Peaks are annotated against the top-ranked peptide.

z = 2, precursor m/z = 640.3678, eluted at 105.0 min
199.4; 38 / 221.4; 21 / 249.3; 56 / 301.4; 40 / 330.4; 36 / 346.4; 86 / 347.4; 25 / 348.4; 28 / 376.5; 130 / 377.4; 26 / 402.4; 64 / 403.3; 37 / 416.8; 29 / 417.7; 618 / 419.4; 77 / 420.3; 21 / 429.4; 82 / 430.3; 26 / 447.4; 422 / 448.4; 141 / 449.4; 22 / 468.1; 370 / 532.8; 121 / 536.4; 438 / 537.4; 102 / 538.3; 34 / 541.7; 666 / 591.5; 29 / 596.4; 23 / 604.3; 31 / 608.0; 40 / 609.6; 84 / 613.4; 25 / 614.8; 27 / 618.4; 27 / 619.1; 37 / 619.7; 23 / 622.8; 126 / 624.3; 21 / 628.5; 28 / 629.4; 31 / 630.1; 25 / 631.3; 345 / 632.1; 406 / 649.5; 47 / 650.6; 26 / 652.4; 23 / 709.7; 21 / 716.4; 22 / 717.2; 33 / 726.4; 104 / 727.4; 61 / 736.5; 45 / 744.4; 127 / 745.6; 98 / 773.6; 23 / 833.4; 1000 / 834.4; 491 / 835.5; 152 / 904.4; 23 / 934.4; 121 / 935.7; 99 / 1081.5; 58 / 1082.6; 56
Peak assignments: 376.5 y1 +K[+229.1629] | 536.4 y2 +C[+57.0215] | 649.5 y3 +I | 736.5 y4 +S | 833.4 y5 +P | 417.7 y5²⁺ | 934.4 y6 +T | 468.1 y6²⁺ | 1081.5 y7 +F | 541.7 y7²⁺ | 346.4 b3 +VVF | 447.4 b4 +T | 744.4 b7 +PSI | 904.4 b8 +C[+57.0215] | 429.4 b4-H2O | 613.4 b6-H2O | 726.4 b7-H2O | 377.4 y1+i | 430.3 b4-H2O+i | 448.4 b4+i | 537.4 y2+i | 650.6 y3+i | 727.4 b7-H2O+i | 834.4 y5+i
Top candidate: VVFTPSIC[+57.0215]K[+229.1629]
Confidence: 99%
Theoretical neutral mass: 1278.7209 Da | Matched intensity: 68% | Bonds covered: 7 of 8 | Species: Mus musculus | Precursor neutral mass: 1278.721 Da | Residues the ladder does not order: none

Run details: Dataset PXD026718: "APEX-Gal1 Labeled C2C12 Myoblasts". Organism(s): Mus musculus. Sample details: strain: C2C12; material: myoblast cells; treatment: APEX-galectin-1 proximity labeling; extract: streptavidin enrichment of biotinylated proteins. The protease here was trypsin. Mass spectrometer Orbitrap Fusion, fragmentation CID. Fragment masses are of low resolution, good to about 0.5 m/z.